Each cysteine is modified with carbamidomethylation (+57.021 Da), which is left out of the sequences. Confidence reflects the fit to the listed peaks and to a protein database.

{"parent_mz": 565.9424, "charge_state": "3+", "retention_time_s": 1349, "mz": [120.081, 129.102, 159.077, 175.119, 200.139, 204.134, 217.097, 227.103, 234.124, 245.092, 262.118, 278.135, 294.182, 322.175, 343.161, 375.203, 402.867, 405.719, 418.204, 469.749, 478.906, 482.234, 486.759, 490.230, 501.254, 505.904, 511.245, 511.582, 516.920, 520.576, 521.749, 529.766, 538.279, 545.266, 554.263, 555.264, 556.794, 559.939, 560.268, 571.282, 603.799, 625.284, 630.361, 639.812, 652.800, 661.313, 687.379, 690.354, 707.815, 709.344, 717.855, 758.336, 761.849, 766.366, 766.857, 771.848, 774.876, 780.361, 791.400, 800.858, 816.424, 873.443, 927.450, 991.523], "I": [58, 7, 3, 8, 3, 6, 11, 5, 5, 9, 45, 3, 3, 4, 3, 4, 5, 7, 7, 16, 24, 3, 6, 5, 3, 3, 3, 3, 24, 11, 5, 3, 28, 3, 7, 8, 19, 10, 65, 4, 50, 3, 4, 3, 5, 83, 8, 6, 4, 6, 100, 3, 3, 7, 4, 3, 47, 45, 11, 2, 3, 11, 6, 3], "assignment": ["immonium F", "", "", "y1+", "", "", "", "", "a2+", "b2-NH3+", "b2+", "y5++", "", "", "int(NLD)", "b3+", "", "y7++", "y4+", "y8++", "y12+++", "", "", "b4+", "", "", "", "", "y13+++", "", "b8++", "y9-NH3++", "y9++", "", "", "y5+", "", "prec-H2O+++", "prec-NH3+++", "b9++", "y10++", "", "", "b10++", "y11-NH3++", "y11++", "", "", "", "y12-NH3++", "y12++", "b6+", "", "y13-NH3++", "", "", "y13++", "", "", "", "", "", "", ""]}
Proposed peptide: FNLDMHQRVHGGER
Reliability: very high, 99%
Could also be: none
Modifications: none
Molecular formula: C71H110N26O21S
Intensity explained: 74%

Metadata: Experimental condition: run type: standard. Ions fragmented via HCD. No biological sample was used; the peptides were synthesised.